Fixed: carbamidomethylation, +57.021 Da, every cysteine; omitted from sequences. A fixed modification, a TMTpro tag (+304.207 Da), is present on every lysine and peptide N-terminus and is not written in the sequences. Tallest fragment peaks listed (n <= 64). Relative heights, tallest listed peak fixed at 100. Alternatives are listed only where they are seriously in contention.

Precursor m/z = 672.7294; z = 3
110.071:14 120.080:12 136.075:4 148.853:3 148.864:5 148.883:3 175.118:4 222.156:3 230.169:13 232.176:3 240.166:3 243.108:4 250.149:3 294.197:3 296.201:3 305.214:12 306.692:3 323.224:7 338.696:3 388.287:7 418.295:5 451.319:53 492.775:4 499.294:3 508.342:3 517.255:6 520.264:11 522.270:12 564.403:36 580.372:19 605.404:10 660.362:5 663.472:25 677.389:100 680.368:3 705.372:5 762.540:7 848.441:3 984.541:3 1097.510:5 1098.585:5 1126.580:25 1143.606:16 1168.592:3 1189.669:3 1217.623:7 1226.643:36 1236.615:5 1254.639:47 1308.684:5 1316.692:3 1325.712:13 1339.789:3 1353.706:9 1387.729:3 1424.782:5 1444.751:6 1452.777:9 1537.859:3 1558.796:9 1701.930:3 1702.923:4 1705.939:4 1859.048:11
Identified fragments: 451.32 y(1); 564.40 y(2); 663.47 y(3); 762.54 y(4); 1339.79 y(9); 677.39 b(3); 1126.58 b(7); 1254.64 b(8); 1353.71 b(9); 1452.78 b(10); 1537.86 y(11)-H2O; 660.36 b(3)-NH3; 848.44 b(5)-NH3; 1098.59 a(7); 1226.64 a(8); 1325.71 a(9); 1424.78 a(10); 243.11 int NQ; 120.08 immonium F; 305.21 cleaved tag
Sequence: RTN[+0.9840]STFNQVVLK
Confidence in the match: confident, 98%
Mods: deamidation on N3
Share of listed intensity explained: 62%
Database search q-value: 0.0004
Taxon: Mus musculus

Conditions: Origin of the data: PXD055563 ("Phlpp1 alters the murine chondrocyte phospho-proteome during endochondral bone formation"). Sample species: Mus musculus. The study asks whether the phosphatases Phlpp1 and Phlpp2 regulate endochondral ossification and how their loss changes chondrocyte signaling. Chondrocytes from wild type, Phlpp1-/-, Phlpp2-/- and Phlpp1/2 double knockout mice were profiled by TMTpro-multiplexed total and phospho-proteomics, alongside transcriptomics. The sample: material: chondrocytes; extract: total protein (unenriched); fraction: 10. Digest: trypsin. Instrument: Orbitrap Fusion Lumos.